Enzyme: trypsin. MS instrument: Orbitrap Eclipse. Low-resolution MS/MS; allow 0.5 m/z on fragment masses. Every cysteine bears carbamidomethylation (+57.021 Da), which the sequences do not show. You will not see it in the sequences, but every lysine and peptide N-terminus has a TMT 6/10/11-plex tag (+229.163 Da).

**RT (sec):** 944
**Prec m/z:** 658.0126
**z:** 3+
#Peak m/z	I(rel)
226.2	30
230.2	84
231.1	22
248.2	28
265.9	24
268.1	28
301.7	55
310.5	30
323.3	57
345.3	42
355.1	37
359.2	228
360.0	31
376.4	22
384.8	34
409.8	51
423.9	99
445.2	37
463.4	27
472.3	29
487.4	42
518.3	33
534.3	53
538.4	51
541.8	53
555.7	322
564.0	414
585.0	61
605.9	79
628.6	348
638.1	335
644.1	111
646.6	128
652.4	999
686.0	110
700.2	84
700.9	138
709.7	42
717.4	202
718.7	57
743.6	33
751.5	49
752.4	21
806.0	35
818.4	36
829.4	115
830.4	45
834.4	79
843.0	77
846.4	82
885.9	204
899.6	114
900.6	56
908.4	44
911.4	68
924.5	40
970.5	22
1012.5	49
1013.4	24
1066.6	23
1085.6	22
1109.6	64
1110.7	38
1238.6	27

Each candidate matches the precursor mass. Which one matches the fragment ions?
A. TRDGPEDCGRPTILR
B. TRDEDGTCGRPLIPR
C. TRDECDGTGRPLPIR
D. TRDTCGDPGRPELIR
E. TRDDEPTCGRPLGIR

The answer is TRDDEPTCGRPLGIR, option E.

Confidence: firm
Assignments: 301.7 (b3++), 345.3 (y3), 359.2 (b4++), 384.8 (y7++), 423.9 (b5++), 472.3 (b6++), 487.4 (b2), 538.4 (y5-NH3), 555.7 (y5), 564.0 (y10++), 628.6 (y11++), 652.4 (precursor-H2O+++), 686.0 (y12++), 700.2 (b10-H2O++ or b4-NH3), 717.4 (b4), 743.6 (y13++), 829.4 (b5-NH3), 830.4 (b5-NH3 isotope), 843.0 (b13++), 846.4 (b5), 899.6 (b14++)